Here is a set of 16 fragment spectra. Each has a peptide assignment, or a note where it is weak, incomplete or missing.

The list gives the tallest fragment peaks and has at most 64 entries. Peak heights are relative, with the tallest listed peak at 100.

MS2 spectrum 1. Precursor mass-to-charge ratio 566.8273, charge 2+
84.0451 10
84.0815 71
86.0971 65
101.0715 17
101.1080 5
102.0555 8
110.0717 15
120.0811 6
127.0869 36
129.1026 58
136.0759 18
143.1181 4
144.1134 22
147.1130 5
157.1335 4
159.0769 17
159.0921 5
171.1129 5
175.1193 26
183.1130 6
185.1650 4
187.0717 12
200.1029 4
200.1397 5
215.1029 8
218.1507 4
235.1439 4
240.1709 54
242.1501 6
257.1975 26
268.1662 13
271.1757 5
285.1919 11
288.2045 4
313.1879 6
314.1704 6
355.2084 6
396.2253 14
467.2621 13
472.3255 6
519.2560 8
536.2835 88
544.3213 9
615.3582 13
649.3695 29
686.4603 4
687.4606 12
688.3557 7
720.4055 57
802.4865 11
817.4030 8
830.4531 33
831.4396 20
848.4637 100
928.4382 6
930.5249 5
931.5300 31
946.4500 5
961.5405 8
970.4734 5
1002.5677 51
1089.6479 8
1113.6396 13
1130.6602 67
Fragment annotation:
mz,ion
175.1193,y1 +R
536.2835,y4 +PTY
649.3695,y5 +L
720.4055,y6 +A
848.4637,y7 +Q
961.5405,y8 +I
285.1919,b2 +K[Carbamyl]I
519.2560,y4-NH3
830.4531,y7-H2O
831.4396,y7-NH3
268.1662,b2-NH3
396.2253,b3-NH3
467.2621,b4-NH3
144.1134,a1
257.1975,a2
200.1029,int(QA)
242.1501,int(IQ)
313.1879,int(IQA)
84.0451,immonium Q-NH3
86.0971,immonium L/I
101.0715,immonium Q
136.0759,immonium Y
Hits:
- K[Carbamyl]IQALPTYR, fairly confident, 85%
PTMs: carbamylation on K1
Calculated mass: 1131.6400 Da

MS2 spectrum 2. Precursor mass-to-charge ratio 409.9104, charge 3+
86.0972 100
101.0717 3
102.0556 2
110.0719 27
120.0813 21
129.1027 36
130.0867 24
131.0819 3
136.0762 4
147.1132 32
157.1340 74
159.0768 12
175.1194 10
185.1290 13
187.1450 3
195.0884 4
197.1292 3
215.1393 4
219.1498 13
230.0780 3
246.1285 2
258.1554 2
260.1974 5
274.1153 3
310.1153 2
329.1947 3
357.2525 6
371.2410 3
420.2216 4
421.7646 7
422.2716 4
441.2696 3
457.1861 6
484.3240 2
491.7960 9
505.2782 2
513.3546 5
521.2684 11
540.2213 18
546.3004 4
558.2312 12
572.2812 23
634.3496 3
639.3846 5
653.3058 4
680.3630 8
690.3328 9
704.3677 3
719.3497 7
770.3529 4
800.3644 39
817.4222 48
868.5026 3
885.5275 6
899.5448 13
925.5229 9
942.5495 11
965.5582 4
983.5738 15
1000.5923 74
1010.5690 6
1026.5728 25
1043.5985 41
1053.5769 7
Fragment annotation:
mz,ion
147.1132,y1 +K
260.1974,y2 +L
357.2525,y3 +P
513.3546,y4 +R
885.5275,y7 +SNK[Carbamyl]
942.5495,y8 +G
1043.5985,y9 +T
185.1290,b2 +AI
129.1027,y1-H2O
130.0867,y1-NH3
868.5026,y7-NH3
925.5229,y8-NH3
1026.5728,y9-NH3
157.1340,a2
131.0819,int(TG-CO)
159.0768,int(TG)
187.1450,int(IT-CO)
197.1292,int(IT-H2O)
215.1393,int(IT)
86.0972,immonium L/I
Hits:
- AITGSNK[Carbamyl]RPLK, fairly confident, 90%
PTMs: carbamylation on K7
Calculated mass: 1226.7095 Da
Protein: DNA-directed RNA polymerase subunit beta' (rpoC, A0A7H8UAG5)
Taxon: Enterobacter cloacae

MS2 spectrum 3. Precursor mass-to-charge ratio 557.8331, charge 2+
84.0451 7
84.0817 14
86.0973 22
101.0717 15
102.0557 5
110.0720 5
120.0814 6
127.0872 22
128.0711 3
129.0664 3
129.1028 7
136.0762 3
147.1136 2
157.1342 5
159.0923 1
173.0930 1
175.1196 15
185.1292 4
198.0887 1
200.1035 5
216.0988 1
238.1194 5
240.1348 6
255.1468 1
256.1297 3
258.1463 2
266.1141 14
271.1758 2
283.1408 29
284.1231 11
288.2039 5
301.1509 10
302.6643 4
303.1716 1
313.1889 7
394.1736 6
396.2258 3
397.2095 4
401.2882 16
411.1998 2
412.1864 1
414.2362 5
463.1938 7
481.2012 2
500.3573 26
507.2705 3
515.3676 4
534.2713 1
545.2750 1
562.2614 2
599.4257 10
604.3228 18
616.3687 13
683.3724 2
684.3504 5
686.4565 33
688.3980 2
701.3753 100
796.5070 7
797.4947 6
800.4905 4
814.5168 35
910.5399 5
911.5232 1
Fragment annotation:
mz,ion
175.1196,y1 +R
288.2039,y2 +I
401.2882,y3 +L
500.3573,y4 +V
599.4257,y5 +V
686.4565,y6 +S
814.5168,y7 +Q
301.1509,b2 +EK[Carbamyl]
414.2362,b7^2+
271.1758,y2-NH3
796.5070,y7-H2O
797.4947,y7-NH3
283.1408,b2-H2O
284.1231,b2-NH3
411.1998,b3-H2O
412.1864,b3-NH3
102.0557,a1
198.0887,int(QS-H2O)
216.0988,int(QS)
84.0451,immonium E-H2O
86.0973,immonium L/I
101.0717,immonium Q
Hits:
- EK[Carbamyl]QSVVLIR, fairly confident, 85%
PTMs: carbamylation on K2
Calculated mass: 1113.6506 Da

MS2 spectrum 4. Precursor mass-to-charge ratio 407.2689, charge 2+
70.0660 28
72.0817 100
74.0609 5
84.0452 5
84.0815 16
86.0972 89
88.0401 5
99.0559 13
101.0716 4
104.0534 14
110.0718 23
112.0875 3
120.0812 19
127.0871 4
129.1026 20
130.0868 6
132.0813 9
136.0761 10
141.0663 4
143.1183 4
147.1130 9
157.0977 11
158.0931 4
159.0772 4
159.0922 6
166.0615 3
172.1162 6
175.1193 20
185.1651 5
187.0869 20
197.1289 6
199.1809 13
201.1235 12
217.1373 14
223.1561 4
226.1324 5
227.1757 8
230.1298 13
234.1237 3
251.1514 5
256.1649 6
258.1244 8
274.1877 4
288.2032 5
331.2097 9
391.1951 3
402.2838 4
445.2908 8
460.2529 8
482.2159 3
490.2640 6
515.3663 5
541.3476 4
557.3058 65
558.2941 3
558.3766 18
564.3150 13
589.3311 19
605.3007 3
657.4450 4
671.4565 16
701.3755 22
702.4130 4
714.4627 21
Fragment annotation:
mz,ion
175.1193,y1 +R
274.1877,y2 +V
445.2908,y3 +K[Carbamyl]
558.3766,y4 +L
657.4450,y5 +V
714.4627,y6 +G
157.0977,b2 +VG
256.1649,b3 +V
158.0931,y1-NH3
541.3476,y4-NH3
129.1026,a2
72.0817,immonium V
86.0972,immonium L/I
112.0875,immonium R-NH3
Hits:
- VGVLK[Carbamyl]VR, fairly confident, 90%
PTMs: carbamylation on K5
Calculated mass: 812.5232 Da

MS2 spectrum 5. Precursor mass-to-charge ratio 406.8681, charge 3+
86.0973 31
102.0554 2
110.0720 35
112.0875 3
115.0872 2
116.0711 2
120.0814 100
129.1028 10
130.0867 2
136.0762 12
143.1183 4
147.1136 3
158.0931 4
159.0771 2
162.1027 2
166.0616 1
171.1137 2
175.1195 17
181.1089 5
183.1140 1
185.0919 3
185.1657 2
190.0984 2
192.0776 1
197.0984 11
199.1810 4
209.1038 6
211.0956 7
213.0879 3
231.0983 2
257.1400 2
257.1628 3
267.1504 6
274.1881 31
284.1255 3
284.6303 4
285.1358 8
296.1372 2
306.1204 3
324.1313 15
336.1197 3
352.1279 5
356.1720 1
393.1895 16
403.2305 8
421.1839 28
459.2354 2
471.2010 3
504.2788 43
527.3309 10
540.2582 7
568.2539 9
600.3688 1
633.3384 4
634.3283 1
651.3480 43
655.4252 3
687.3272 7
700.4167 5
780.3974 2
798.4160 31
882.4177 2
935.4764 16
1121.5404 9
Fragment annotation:
mz,ion
175.1195,y1 +R
274.1881,y2 +V
403.2305,y3 +E
504.2788,y4 +T
651.3480,y5 +F
798.4160,y6 +F
935.4764,y7 +H
1121.5404,y9 +DA
213.0879,b2 +PD
284.1255,b3 +A
421.1839,b4 +H
211.0956,b4^2+
568.2539,b5 +F
284.6303,b5^2+
158.0931,y1-NH3
257.1628,y2-NH3
633.3384,y5-H2O
459.2354,y7-H2O^2+
185.0919,a2
393.1895,a4
540.2582,a5
181.1089,int(AH-CO)
209.1038,int(AH)
231.0983,int(TE)
257.1400,int(HF-CO)
285.1358,int(HF)
324.1313,int(DAH)
356.1720,int(AHF)
471.2010,int(DAHF)
102.0554,immonium E
110.0720,immonium H
112.0875,immonium R-NH3
120.0814,immonium F
Hits:
- PDAHFFTEVR, confident, 99%
PTMs: none
Calculated mass: 1217.5829 Da

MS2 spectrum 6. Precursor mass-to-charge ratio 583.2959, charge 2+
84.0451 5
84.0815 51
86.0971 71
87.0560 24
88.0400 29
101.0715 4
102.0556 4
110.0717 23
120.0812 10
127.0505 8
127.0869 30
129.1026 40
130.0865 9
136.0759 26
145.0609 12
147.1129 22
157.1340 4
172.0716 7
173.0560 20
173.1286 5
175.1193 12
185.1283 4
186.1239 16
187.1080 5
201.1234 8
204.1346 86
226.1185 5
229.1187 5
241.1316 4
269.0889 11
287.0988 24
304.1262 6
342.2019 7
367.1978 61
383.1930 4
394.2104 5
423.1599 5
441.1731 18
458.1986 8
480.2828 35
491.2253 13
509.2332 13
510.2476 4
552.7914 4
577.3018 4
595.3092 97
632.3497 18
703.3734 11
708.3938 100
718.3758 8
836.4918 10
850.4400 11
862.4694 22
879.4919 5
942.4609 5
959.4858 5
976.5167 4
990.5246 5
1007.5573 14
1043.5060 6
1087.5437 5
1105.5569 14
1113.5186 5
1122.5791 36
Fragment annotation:
mz,ion
147.1129,y1 +K
204.1346,y2 +G
367.1978,y3 +Y
480.2828,y4 +L
595.3092,y5 +D
708.3938,y6 +L
879.4919,y7 +K[Carbamyl]
173.0560,b2 +DG
287.0988,b3 +N
458.1986,b4 +K[Carbamyl]
510.2476,b9^2+
129.1026,y1-H2O
130.0865,y1-NH3
186.1239,y2-H2O
187.1080,y2-NH3
577.3018,y5-H2O
862.4694,y7-NH3
976.5167,y8-NH3
269.0889,b3-H2O
441.1731,b4-NH3
88.0400,a1
145.0609,a2
172.0716,int(GN)
201.1234,int(LD-CO)
229.1187,int(LD)
342.2019,int(LDL)
84.0815,immonium K-NH3
86.0971,immonium L/I
87.0560,immonium N
136.0759,immonium Y
Hits:
- DGNK[Carbamyl]LDLYGK, fairly confident, 90%
PTMs: carbamylation on K4
Calculated mass: 1164.5775 Da

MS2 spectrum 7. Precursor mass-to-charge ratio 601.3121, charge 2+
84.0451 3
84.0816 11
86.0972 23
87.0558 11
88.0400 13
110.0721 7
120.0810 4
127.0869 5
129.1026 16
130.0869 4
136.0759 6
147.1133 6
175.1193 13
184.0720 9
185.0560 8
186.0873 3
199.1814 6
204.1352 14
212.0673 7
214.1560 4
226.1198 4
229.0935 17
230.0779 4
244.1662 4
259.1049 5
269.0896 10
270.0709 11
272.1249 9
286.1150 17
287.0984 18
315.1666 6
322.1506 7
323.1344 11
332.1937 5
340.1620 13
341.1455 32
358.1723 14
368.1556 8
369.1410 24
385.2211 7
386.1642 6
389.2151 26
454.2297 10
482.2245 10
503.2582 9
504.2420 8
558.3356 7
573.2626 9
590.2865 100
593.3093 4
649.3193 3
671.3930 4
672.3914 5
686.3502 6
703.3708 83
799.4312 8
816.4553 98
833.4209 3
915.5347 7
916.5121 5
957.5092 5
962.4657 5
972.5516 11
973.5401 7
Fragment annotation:
mz,ion
147.1133,y1 +K
204.1352,y2 +G
332.1937,y3 +Q
389.2151,y4 +G
503.2582,y5 +N
590.2865,y6 +S
703.3708,y7 +I
816.4553,y8 +L
915.5347,y9 +V
972.5516,y10 +G
230.0779,b2 +NN[Deamidated]
287.0984,b3 +G
386.1642,b4 +V
129.1026,y1-H2O
130.0869,y1-NH3
315.1666,y3-NH3
573.2626,y6-NH3
686.3502,y7-NH3
799.4312,y8-NH3
212.0673,b2-H2O
269.0896,b3-H2O
270.0709,b3-NH3
368.1556,b4-H2O
369.1410,b4-NH3
482.2245,b5-NH3
87.0558,a1
259.1049,a3
358.1723,a4
186.0873,int(GQ)
272.1249,int(N[Deamidated]GV)
84.0451,immonium Q-NH3
84.0816,immonium K-NH3
86.0972,immonium L/I
Hits:
- NN[Deamidated]GVLISNGQGK, fairly confident, 95%
PTMs: deamidation on N2
Calculated mass: 1200.6099 Da

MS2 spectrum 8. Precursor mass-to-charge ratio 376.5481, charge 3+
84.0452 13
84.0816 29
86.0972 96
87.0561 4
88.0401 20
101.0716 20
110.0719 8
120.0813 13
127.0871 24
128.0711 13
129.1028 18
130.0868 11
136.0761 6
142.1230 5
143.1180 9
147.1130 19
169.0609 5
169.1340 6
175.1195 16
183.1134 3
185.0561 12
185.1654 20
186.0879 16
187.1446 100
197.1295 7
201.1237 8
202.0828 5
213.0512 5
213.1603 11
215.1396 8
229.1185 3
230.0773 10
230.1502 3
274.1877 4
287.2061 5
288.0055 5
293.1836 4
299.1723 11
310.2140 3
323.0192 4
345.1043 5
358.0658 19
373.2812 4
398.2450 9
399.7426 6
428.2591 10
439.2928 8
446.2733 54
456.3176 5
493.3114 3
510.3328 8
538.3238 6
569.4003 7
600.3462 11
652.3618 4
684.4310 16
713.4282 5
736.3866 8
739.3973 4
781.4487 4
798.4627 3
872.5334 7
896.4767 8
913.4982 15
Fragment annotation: nothing assigned
Hits: unknown

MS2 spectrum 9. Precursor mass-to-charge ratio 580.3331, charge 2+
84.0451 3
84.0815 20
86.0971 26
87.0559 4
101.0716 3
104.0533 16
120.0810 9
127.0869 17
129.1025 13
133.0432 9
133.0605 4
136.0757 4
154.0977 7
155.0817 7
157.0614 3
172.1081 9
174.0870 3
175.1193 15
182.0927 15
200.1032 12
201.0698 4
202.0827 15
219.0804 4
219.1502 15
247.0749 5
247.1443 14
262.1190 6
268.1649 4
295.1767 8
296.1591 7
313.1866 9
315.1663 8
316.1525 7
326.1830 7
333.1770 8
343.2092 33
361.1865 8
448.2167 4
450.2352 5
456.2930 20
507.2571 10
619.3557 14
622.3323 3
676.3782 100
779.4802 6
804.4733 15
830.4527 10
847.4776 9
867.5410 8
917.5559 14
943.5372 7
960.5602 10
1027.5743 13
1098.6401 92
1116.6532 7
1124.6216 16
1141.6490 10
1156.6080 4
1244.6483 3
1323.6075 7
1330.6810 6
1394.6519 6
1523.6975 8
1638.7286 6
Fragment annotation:
mz,ion
175.1193,y1 +R
343.2092,y3 +PA
456.2930,y4 +L
619.3557,y5 +Y
676.3782,y6 +G
847.4776,y7 +K[Carbamyl]
960.5602,y8 +L
200.1032,b2 +QA
313.1866,b3 +L
326.1830,y3-NH3
830.4527,y7-NH3
943.5372,y8-NH3
182.0927,b2-H2O
295.1767,b3-H2O
296.1591,b3-NH3
101.0716,a1
172.1081,a2
84.0451,immonium Q-NH3
86.0971,immonium L/I
136.0757,immonium Y
Hits:
- QALK[Carbamyl]GYLPAR, fairly confident, 90%
PTMs: carbamylation on K4
Calculated mass: 1158.6509 Da

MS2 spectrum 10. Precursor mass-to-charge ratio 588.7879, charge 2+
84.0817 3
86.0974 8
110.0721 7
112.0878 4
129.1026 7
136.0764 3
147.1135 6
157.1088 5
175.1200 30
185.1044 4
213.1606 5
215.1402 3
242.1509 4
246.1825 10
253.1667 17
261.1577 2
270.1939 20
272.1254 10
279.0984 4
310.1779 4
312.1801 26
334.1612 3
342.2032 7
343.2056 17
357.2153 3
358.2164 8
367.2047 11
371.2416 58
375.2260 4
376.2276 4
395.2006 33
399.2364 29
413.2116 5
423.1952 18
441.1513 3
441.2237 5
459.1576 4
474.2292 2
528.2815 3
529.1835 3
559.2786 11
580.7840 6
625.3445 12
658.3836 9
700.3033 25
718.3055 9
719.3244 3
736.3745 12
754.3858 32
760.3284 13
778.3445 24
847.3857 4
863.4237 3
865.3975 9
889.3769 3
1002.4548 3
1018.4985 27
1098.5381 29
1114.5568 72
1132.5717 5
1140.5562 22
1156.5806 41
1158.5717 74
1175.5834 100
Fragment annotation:
mz,ion
175.1200,y1 +R
312.1801,y2 +H
441.2237,y3 +E
625.3445,y5 +LA
778.3445,y6 +E[Cation:Al]
270.1939,b2 +LR
399.2364,b3 +E
865.3975,b7
1002.4548,b8 +H
157.1088,y1-H2O
760.3284,y6-H2O
889.3769,y7-H2O
253.1667,b2-NH3
719.3244,b6-NH3
847.3857,b7-H2O
371.2416,a3
86.0974,immonium L/I
110.0721,immonium H
112.0878,immonium R-NH3
Hits:
- LREELAEHR with an aluminium ion in place of three protons (+23.958 Da) (unlocalised), fairly confident, 90%
Protein: Formate acetyltransferase (pflB, A0A7H8UCN3)
Taxon: Enterobacter cloacae

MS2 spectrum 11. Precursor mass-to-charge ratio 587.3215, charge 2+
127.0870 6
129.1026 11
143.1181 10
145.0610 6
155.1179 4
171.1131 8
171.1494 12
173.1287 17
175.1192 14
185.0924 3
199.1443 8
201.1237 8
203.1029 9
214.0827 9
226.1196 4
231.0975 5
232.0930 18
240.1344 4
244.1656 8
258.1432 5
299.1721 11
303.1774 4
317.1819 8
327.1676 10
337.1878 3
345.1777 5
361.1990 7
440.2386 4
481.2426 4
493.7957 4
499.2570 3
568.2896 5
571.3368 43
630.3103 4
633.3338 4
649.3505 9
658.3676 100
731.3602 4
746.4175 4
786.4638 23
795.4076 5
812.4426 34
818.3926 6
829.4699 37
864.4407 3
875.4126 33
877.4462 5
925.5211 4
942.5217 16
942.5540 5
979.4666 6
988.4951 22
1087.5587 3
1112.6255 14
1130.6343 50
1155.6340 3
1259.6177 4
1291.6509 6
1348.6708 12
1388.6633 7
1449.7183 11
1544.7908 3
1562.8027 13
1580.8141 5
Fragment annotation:
mz,ion
175.1192,y1 +R
361.1990,y2 +W
571.3368,y4 +PI
658.3676,y5 +S
829.4699,y6 +K[Carbamyl]
942.5540,y7 +I
145.0610,b2 +SG
232.0930,b3 +S
345.1777,b4 +I
812.4426,y6-NH3
925.5211,y7-NH3
214.0827,b3-H2O
327.1676,b4-H2O
499.2570,b5-NH3
317.1819,a4
173.1287,int(SI-CO)
185.0924,int(SP)
201.1237,int(SI)
240.1344,int(GSI-H2O)
258.1432,int(GSI)
Hits:
- SGSIK[Carbamyl]SPIWR, fairly confident, 90%
PTMs: carbamylation on K5
Calculated mass: 1172.6302 Da
Protein: Large ribosomal subunit protein uL4 (rplD, A0A094XFG4)
Taxon: Enterobacter cloacae

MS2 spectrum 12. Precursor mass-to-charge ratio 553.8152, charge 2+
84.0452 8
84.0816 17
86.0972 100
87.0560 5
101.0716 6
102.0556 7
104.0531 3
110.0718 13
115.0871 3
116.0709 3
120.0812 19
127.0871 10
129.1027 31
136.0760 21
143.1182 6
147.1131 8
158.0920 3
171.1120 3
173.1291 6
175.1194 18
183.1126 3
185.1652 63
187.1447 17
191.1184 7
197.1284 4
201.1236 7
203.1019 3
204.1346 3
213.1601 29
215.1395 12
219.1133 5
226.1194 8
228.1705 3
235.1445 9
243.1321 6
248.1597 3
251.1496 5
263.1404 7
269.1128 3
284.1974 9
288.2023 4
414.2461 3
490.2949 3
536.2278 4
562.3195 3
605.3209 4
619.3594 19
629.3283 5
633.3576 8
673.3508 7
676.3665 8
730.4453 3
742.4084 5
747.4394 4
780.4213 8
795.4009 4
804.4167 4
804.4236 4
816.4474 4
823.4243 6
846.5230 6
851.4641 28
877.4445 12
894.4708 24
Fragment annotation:
mz,ion
147.1131,y1 +K
248.1597,y2 +T
490.2949,y4 +AK[Carbamyl]
605.3209,y5 +D
676.3665,y6 +A
823.4243,y7 +F
894.4708,y8 +A
213.1601,b2 +LV
284.1974,b3 +A
129.1027,y1-H2O
877.4445,y8-NH3
185.1652,a2
143.1182,int(VA-CO)
171.1120,int(VA)
191.1184,int(AF-CO)
219.1133,int(AF)
84.0816,immonium K-NH3
86.0972,immonium L/I
120.0812,immonium F
Hits:
- LVAFADAK[Carbamyl]TK, fairly confident, 90%
PTMs: carbamylation on K8
Calculated mass: 1105.6132 Da

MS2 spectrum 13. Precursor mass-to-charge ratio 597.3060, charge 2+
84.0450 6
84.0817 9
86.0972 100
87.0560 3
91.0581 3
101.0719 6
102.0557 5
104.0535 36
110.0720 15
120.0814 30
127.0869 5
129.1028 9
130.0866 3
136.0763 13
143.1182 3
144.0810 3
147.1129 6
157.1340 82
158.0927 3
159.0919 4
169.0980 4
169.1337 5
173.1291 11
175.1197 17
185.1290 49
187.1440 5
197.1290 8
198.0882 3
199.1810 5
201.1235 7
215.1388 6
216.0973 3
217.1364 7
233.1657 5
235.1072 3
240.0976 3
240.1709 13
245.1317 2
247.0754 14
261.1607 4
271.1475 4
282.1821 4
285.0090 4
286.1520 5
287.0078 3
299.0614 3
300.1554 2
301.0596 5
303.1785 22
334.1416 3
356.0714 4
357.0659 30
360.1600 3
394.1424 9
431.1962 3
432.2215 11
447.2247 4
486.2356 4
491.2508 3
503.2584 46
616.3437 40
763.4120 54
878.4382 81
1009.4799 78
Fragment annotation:
mz,ion
175.1197,y1 +R
303.1785,y2 +Q
432.2215,y3 +E
503.2584,y4 +A
616.3437,y5 +L
763.4120,y6 +F
878.4382,y7 +D
1009.4799,y8 +M
185.1290,b2 +AL
431.1962,b4 +MD
158.0927,y1-NH3
286.1520,y2-NH3
486.2356,y4-NH3
157.1340,a2
217.1364,int(LM-CO)
233.1657,int(FL-CO)
245.1317,int(LM)
247.0754,int(MD)
261.1607,int(FL)
360.1600,int(LMD)
394.1424,int(MDF)
447.2247,int(DFLA)
84.0450,immonium E-H2O
86.0972,immonium L/I
101.0719,immonium Q
102.0557,immonium E
104.0535,immonium M
120.0814,immonium F
Hits:
- ALMDFLAEQR, fairly confident, 90%
PTMs: none
Calculated mass: 1192.5910 Da

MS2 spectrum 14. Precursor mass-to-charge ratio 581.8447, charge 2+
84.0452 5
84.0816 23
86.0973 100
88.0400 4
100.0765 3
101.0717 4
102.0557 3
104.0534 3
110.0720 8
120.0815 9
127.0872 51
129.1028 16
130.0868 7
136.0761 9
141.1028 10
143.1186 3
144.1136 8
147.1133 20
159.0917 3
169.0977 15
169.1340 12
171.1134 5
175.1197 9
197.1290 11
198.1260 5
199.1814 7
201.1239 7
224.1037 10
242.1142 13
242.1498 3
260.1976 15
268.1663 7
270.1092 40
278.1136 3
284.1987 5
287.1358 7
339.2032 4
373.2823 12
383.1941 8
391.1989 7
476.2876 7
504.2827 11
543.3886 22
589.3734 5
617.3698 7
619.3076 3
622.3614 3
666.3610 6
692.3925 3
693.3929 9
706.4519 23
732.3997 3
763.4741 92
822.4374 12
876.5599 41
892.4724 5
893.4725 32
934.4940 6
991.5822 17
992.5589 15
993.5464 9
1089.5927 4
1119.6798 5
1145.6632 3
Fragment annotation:
mz,ion
147.1133,y1 +K
260.1976,y2 +L
373.2823,y3 +L
543.3886,y5 +GL
706.4519,y6 +Y
763.4741,y7 +G
876.5599,y8 +L
991.5822,y9 +D
287.1358,b2 +K[Carbamyl]D
129.1028,y1-H2O
130.0868,y1-NH3
270.1092,b2-NH3
383.1941,b3-NH3
144.1136,a1
143.1186,int(LG-CO)
171.1134,int(LG)
278.1136,int(GYG)
284.1987,int(GLL)
391.1989,int(LGYG)
84.0816,immonium K-NH3
86.0973,immonium L/I
88.0400,immonium D
136.0761,immonium Y
Hits:
- K[Carbamyl]DLGYGLLLK, fairly confident, 90%
PTMs: carbamylation on K1
Calculated mass: 1161.6758 Da

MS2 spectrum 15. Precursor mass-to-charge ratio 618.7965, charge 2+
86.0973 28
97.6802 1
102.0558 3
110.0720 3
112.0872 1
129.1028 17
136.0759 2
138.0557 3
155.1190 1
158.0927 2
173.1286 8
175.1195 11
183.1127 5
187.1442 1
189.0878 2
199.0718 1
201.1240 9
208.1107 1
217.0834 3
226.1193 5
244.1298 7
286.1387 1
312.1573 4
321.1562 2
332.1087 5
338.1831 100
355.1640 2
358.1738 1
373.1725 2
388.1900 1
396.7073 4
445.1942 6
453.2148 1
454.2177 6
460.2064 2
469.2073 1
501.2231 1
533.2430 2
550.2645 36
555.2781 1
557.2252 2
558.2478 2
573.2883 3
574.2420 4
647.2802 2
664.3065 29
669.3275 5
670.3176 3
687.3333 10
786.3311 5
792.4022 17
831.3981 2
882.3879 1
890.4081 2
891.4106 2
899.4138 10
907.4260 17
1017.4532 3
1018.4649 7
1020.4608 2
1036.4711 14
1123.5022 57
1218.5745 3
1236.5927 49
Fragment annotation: nothing assigned
Hits: unassigned

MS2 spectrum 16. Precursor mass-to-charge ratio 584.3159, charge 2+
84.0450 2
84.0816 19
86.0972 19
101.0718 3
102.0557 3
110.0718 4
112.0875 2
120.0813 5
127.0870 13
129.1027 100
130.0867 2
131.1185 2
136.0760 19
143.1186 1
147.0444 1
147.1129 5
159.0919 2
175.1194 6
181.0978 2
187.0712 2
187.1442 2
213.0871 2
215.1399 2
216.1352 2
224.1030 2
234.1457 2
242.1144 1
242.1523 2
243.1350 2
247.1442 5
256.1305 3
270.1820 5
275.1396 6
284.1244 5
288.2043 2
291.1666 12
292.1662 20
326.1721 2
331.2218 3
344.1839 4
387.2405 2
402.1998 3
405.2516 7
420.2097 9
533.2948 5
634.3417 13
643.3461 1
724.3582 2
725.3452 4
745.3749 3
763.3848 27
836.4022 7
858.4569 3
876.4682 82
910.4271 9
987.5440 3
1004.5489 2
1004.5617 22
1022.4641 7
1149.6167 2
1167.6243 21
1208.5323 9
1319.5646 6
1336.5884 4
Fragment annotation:
mz,ion
147.1129,y1 +K
234.1457,y2 +S
291.1666,y3 +G
420.2097,y4 +E
533.2948,y5 +L
634.3417,y6 +T
763.3848,y7 +E
876.4682,y8 +L
1004.5617,y9 +K
292.1662,b2 +YK
405.2516,b3 +L
129.1027,y1-H2O
130.0867,y1-NH3
216.1352,y2-H2O
402.1998,y4-H2O
745.3749,y7-H2O
858.4569,y8-H2O
987.5440,y9-NH3
275.1396,b2-NH3
387.2405,b3-H2O
1167.6243,precursor
187.0712,int(EG)
187.1442,int(TL-CO)
215.1399,int(TL)
243.1350,int(LE)
326.1721,int(LET-H2O)
344.1839,int(LET)
84.0450,immonium E-H2O
84.0816,immonium K-NH3
86.0972,immonium L/I
102.0557,immonium E
136.0760,immonium Y
Hits:
- YKLETLEGSK, tentative, 50%
- YKLETIEGSK, tentative, 50%

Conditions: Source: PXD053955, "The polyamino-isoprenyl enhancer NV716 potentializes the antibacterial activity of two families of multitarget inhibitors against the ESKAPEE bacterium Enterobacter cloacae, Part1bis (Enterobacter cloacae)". The sample analysed here came from Enterobacter cloacae. Digest: trypsin. The measurements were made on Q Exactive Plus. Note that fragments of known charge are reported as if singly charged.